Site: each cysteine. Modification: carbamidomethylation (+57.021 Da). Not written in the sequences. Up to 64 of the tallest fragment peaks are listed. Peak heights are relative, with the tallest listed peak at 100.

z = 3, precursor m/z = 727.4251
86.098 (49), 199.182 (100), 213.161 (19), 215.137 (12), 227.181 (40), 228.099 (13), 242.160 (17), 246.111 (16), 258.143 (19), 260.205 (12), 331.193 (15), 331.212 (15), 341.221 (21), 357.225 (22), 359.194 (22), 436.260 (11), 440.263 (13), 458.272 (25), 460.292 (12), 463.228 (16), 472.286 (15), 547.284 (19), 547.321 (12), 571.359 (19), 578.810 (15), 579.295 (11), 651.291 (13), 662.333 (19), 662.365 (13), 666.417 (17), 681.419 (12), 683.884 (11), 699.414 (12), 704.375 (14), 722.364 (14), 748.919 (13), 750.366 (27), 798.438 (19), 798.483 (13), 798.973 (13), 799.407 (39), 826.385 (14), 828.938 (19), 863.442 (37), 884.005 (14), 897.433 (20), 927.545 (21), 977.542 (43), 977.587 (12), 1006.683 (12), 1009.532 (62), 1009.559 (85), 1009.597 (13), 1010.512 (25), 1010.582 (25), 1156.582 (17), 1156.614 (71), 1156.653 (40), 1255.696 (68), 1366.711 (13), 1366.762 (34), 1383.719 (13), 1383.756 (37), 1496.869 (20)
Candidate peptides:
1. LLTSGIVIQVFPLHDSEALK (90%)
Molecular formula: C101H166N24O29 | Theoretical neutral mass: 2179.2253 Da | Precursor mass error: +12.9 ppm | Share of listed intensity explained: 45% | Bonds covered: 11 of 19 | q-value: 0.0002 | Observed mass: 2179.253 Da
Labelled peaks: y5 = 547.321; y6 = 662.333; y7 = 799.407; y9 = 1009.532; y10 = 1156.614; y10²⁺ = 578.810; y11 = 1255.696; y12 = 1383.719; y13²⁺ = 748.919; y14²⁺ = 798.438; y18²⁺ = 977.542; b2 = 227.181; b5 = 472.286; y12-NH3 = 1366.711; b7-H2O = 666.417; a2 = 199.182; internal-TSG-H2O = 228.099; internal-TSG = 246.111; internal-VIQ = 341.221; internal-LTSG = 359.194; imm. L/I = 86.098

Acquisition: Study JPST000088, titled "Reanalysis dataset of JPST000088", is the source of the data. The sample comes from Homo sapiens. The proteins had been digested by trypsin. Which instrument? TripleTOF 5600.